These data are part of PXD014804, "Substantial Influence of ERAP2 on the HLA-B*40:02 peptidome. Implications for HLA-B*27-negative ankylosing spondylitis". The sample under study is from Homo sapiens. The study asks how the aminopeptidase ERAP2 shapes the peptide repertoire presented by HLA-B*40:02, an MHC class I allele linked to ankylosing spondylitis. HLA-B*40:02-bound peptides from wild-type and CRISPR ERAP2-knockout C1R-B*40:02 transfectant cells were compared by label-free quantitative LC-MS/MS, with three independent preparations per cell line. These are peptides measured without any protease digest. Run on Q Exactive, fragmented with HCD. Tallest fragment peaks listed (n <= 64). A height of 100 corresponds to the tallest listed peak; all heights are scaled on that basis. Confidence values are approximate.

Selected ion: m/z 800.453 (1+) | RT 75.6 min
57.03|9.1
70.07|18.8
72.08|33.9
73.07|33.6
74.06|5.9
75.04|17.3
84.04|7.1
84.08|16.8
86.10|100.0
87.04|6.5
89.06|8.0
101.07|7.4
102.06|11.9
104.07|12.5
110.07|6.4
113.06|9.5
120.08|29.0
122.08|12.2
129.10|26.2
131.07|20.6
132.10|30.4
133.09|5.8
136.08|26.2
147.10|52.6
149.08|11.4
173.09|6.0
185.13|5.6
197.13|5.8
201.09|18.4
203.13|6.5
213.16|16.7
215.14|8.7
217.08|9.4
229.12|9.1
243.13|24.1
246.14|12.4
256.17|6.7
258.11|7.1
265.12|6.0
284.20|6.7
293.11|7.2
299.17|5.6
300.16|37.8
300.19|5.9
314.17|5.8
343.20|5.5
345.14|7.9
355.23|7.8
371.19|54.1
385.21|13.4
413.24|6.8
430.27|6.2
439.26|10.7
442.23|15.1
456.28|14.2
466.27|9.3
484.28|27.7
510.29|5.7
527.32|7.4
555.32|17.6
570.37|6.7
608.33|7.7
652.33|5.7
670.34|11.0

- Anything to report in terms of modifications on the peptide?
  None.

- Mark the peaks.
  132.10 (y1+), 246.14 (y2+), 430.27 (y4+), 201.09 (b2+), 300.16 (b3+), 371.19 (b4+), 484.28 (b5+), 555.32 (b6+), 299.17 (y3-H2O+), 413.24 (y4-NH3+), 466.27 (b5-H2O+), 652.33 (b7-NH3+), 173.09 (a2+), 343.20 (a4+), 456.28 (a5+), 527.32 (a6+), 256.17 (int ALA), 284.20 (int VAL), 355.23 (int VALA), 72.08 (imm V), 84.04 (imm E-H2O), 86.10 (imm L/I), 102.06 (imm E)

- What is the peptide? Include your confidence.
  AEVALANL
Estimated confidence: 98%

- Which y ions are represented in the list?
  y1, y2 and y4.